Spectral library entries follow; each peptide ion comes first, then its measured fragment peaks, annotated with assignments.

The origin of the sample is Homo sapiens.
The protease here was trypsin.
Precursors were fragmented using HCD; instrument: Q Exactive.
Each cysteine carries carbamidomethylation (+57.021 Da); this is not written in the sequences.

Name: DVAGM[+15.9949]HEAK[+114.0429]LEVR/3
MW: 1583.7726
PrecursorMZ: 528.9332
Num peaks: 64
101.0717 4
102.0557 4 imm. E
110.0720 29 imm. H
115.0509 4
120.0814 7
127.0872 9
129.1028 26
130.0868 10
136.0762 9
141.1028 9
142.0867 8
147.1133 15
169.0976 8
173.1288 11
175.1194 15 y1
183.1133 4
184.1085 4
187.1082 100 a2
187.1447 9
189.1602 3
200.1395 5
201.1234 6
212.1031 7
214.1191 4
215.1031 21 b2
216.0980 3
218.1498 3
219.2909 9
240.1344 4
243.1460 3
258.1453 20 a3
267.1096 3 int HE
271.1404 8
274.1881 17 y2
276.1560 16
344.1938 9
349.1621 3
352.2242 3
358.1858 6
403.2314 4 y3
426.7156 3
429.2831 8
436.8869 5
440.2142 6
457.2780 3
459.2112 3
463.2779 3
478.2057 4
485.2867 4
516.3151 7 y4
519.8072 5
542.2040 3
548.3010 13 y8++
589.8218 3 y9-CH4SO++
618.3287 6 y10-CH4SO++
621.8159 3 y9++
650.3301 3 y10++
653.8488 19 y11-CH4SO++
685.8488 13 y11++
713.3489 5
715.3651 11
829.4920 9 y6
958.5329 8 y7
1095.5944 3 y8
Estimated probability: 99%

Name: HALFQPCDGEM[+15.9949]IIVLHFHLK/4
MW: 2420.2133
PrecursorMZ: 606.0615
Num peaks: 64
101.0717 26 imm. Q
102.0557 10 imm. E
110.0720 36 imm. H
115.0872 12
120.0814 36 imm. F
129.0665 7
129.1028 19 y1-H2O
130.0868 13 y1-NH3
136.0762 27
147.1133 23 y1
173.1289 100
181.1089 5 a2
183.1494 6
185.1655 6
199.1810 6
201.1237 33
209.1036 35 b2
228.1345 7
230.0963 11
242.1504 26
251.1505 6
258.0912 5
258.1456 7
260.1971 14 y2
285.1348 5
285.6661 5
304.1774 19 b3-H2O
311.1720 7
322.1881 25 b3
329.1828 6
339.1666 6
341.2191 8
370.2092 8
373.1186 9 int PCD
397.2572 8 y3
424.2560 12
441.2572 5
442.2672 7
452.2507 6
460.3157 6
469.2538 24 b4
486.2844 18
501.9470 5
512.2271 5
542.3051 8
544.3260 7 y4
547.3466 13
552.3173 9
570.3267 9
597.3165 19 b5
651.3856 9
658.3776 5
669.3948 10
675.4048 8
681.3848 10 y5
746.4438 19
794.4705 10 y6
875.4875 8
893.5392 11 y7
1006.6281 7 y8
1015.5474 12
1033.5557 22
1128.6306 7
1146.6436 5
Estimated probability: 99%

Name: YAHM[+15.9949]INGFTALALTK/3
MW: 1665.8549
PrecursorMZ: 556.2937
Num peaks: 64
101.0716 4
103.0551 4
110.0720 25 imm. H
120.0814 100 imm. F
123.0811 5
129.1028 17 y1-H2O
130.0868 13 y1-NH3
136.0762 45 imm. Y
145.0976 14 int TA-CO
147.1133 19 y1
157.1338 11 int AL-CO
172.0720 5 int NG
173.0925 8 int TA
175.1194 3
177.1028 10
185.1290 18 int AL
187.1448 9 int LT-CO
207.1136 10 a2
209.1036 5 int AH
211.1440 3
215.1393 6 int LT
217.6591 9
217.6782 4
221.1035 6
221.1286 4
230.1505 8 y2-H2O
241.1545 4
244.0397 4
248.1611 36 y2
256.1663 12 int ALA
261.0425 5
268.1663 4 int TAL-H2O
285.1026 6 int HM[+15.9949]
286.1770 15 int TAL
298.2134 5 int LAL
302.3949 3
302.6497 14
324.1037 3
339.2049 7
356.1395 4 int AHM[+15.9949]
357.2140 13 int TALA
361.2454 21 y3
372.1678 21 b3
379.6686 4
384.1347 4
399.2609 3 int LALT
414.2703 4 y4-H2O
421.2044 9
432.2831 29 y4
452.7110 4
453.2042 17
470.2999 5
512.2319 4 int HM[+15.9949]IN
519.2037 12 b4
538.7549 4
545.3682 32 y5
604.2921 4 a5
616.4056 29 y6
621.2486 4
632.2896 9 b5
717.4532 32 y7
739.3538 6 b7-CH4SO
803.3534 10 b7
921.5447 4 y9
Estimated probability: 99%

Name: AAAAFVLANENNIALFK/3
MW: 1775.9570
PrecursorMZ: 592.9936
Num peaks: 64
101.0716 12
102.0556 12 imm. E
110.0720 46
115.0873 44 a2
120.0814 100 imm. F
129.1028 35 y1-H2O
130.0868 23 y1-NH3
136.0762 47
141.1027 7
143.0820 54 b2
143.1183 11
147.1133 36 y1
157.1342 11
169.0975 18
175.1194 15
183.1497 10
185.1292 12
185.1651 11
187.1445 7
189.1602 12
191.1184 9
201.1238 7
211.1445 7
213.1599 12
214.1191 38 b3
215.1393 8
217.1341 19
217.8220 18
219.1133 16
219.1495 16
228.1343 8
233.1654 10
239.0954 8
244.0938 11
245.1290 18
247.1449 14
251.1507 7
257.1615 10 a4
285.0104 10
285.1565 14 b4
290.1502 20 int AAF
294.1819 31 y2
299.0619 9
299.1721 11 int LAN
316.1663 7
318.1814 12 int AFV
355.0704 39
361.1881 10 int AAAF
389.2192 11 int AAFV
404.2314 7 a5
407.2669 17 y3
415.2372 8
432.2255 15 b5
443.7934 33
460.2562 9
478.3041 29 y4
531.2946 12 b6
591.3872 8 y5
642.4576 11
644.3818 7 b7
670.3329 9
789.5244 12
819.4742 10 y7
1062.5609 7 y9
Estimated probability: 99%